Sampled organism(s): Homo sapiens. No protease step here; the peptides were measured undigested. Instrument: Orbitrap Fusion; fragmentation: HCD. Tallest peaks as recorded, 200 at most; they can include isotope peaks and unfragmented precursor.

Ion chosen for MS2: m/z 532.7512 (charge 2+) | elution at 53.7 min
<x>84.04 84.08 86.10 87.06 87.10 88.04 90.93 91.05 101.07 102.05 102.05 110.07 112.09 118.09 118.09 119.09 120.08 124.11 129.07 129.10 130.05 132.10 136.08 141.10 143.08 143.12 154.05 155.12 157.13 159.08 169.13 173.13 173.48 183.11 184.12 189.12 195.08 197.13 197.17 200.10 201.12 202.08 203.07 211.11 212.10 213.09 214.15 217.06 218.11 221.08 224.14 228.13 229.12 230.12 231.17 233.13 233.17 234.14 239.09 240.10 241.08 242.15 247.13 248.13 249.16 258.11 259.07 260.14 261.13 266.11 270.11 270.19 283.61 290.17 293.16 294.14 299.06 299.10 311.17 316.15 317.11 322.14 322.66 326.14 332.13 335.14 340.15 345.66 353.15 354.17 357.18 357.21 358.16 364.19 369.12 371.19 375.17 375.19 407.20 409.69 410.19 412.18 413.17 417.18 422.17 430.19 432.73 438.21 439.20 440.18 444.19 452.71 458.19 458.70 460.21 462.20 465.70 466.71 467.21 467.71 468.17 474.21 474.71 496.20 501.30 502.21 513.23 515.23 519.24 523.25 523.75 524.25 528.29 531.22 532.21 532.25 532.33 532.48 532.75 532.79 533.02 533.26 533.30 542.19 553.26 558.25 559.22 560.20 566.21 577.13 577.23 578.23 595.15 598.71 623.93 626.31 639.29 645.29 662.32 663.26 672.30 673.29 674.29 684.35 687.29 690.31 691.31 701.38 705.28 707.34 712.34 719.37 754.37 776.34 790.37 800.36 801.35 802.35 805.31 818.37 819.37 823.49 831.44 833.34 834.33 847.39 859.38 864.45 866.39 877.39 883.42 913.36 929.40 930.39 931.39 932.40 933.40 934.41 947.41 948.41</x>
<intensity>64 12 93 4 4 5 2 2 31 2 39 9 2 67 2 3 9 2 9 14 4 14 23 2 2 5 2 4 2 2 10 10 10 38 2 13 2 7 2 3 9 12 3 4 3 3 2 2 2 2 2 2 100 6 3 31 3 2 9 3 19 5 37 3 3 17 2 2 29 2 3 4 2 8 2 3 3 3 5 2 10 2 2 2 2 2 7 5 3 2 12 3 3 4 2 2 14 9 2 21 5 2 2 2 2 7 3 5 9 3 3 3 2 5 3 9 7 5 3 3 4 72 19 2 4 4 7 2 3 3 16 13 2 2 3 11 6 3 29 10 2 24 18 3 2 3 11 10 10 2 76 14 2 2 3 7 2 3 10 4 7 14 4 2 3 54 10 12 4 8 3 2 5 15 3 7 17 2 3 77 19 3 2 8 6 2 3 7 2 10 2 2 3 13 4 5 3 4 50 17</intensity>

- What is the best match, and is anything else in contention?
  * M[Oxidation]LNSDIQEV [99%]

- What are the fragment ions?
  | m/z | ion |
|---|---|
| 118.09 | y1 |
| 247.13 | y2 |
| 375.19 | y3 |
| 261.13 | b2 |
| 375.17 | b3 |
| 462.20 | b4 |
| 577.23 | b5 |
| 690.31 | b6 |
| 818.37 | b7 |
| 947.41 | b8 |
| 229.12 | y2-18 |
| 357.18 | y3-18 |
| 358.16 | y3-17 |
| 197.13 | b2-64 |
| 311.17 | b3-64 |
| 444.19 | b4-18 |
| 513.23 | b5-64 |
| 559.22 | b5-18 |
| 560.20 | b5-17 |
| 626.31 | b6-64 |
| 672.30 | b6-18 |
| 673.29 | b6-17 |
| 754.37 | b7-64 |
| 800.36 | b7-18 |
| 801.35 | b7-17 |
| 883.42 | b8-64 |
| 929.40 | b8-18 |
| 930.39 | b8-17 |
| 233.13 | a2 |
| 662.32 | a6 |
| 523.75 | p-18^2 |
| 532.75 | p^2 |
| 202.08 | NS internal |
| 203.07 | SD internal |
| 214.15 | IQ-28 internal |
| 228.13 | LN internal |
| 240.10 | QE-18 internal |
| 242.15 | IQ internal |
| 258.11 | QE internal |
| 299.10 | NSD-18 internal |
| 316.15 | SDI internal |
| 317.11 | NSD internal |
| 371.19 | IQE internal |
| 430.19 | LNSD internal |
| 84.04 | imm E-18 |
| 86.10 | imm L/I |
| 87.06 | imm N |
| 88.04 | imm D |
| 101.07 | imm Q |
| 102.05 | imm E |
| 87.10 | imm L/I 13C |
| 119.09 | y1 13C |
| 230.12 | y2-18 13C |
| 234.14 | a2 13C |
| 248.13 | y2 13C |
| 524.25 | p-18^2 13C |
| 533.26 | p^2 13C |
| 578.23 | b5 13C |
| 674.29 | b6-17 13C |
| 691.31 | b6 13C |
| 802.35 | b7-17 13C |
| 819.37 | b7 13C |
| 931.39 | b8-17 13C |
| 948.41 | b8 13C |

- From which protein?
  Retroelement silencing factor 1 (RESF1, Q9HCM1), residues 484 to 492.